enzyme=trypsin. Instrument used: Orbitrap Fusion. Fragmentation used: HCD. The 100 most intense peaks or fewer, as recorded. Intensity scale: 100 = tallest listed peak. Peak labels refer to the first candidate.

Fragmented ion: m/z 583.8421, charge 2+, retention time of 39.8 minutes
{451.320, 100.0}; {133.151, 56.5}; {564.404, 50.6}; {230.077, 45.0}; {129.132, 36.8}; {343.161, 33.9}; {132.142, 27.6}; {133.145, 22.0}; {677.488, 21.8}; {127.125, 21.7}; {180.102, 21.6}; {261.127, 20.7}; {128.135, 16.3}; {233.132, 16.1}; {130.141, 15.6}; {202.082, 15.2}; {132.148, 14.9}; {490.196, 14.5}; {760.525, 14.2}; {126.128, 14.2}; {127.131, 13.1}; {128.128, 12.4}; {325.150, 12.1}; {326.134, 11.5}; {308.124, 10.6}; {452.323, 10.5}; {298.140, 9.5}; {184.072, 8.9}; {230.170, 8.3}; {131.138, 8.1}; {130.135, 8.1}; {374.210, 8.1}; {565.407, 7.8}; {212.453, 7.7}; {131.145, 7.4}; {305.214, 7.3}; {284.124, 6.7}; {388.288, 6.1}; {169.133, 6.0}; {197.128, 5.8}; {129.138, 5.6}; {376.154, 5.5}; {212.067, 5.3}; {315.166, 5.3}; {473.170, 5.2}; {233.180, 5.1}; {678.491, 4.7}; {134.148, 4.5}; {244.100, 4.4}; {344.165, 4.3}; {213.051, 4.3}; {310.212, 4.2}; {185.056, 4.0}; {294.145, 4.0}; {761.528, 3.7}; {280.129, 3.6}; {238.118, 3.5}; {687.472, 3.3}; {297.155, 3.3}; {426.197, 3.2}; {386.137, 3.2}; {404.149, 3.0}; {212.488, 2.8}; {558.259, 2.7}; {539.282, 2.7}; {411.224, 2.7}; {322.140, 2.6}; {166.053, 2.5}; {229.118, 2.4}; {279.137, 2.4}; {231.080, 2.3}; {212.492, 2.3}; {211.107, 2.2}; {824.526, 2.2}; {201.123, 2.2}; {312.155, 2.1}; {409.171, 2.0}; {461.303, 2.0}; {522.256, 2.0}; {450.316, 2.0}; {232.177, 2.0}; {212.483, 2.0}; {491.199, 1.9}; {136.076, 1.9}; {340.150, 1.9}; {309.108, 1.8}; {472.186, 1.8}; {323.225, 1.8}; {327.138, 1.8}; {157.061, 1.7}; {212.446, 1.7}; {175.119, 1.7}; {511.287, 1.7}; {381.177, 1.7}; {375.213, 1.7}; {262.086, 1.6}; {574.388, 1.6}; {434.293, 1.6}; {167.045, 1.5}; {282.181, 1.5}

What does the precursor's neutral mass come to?
First m/z − 1.00728, then × 2: 1165.670 Da.

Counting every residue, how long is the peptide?
The peptide has 7 residues.

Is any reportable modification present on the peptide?
Yes, acetylation on the N-terminus and a TMTpro tag on K7.

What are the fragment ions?
451.320 [y1 +K[+304.2071]], 564.404 [y2 +L], 677.488 [y3 +L], 261.127 [b2 +[+42.0106]-AF], 490.196 [b4 +ND], 434.293 [y1-NH3], 472.186 [b4-H2O], 473.170 [b4-NH3], 233.132 [a2], 343.161 [int. NDL], 305.214 [cleaved tag], 126.128 [tag reporter], 127.125 [tag reporter], 127.131 [tag reporter], 128.128 [tag reporter], 128.135 [tag reporter], 129.132 [tag reporter], 129.138 [tag reporter], 130.135 [tag reporter], 130.141 [tag reporter], 131.138 [tag reporter], 131.145 [tag reporter], 132.142 [tag reporter], 132.148 [tag reporter], 133.145 [tag reporter], 133.151 [tag reporter], 134.148 [tag reporter], 344.165 [int. NDL isotope], 452.323 [y1 isotope], 491.199 [b4 isotope], 565.407 [y2 isotope], 678.491 [y3 isotope]

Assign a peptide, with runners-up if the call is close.
1. [+42.0106]-AFNDLLK[+304.2071] (0.90)

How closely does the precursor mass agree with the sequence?
The calculated m/z comes out at 583.8407, for an error of +2.5 ppm.

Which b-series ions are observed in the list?
b2 and b4.

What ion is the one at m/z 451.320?
The ion y1 accounts for m/z 451.320: the last residue (K), charge 1+.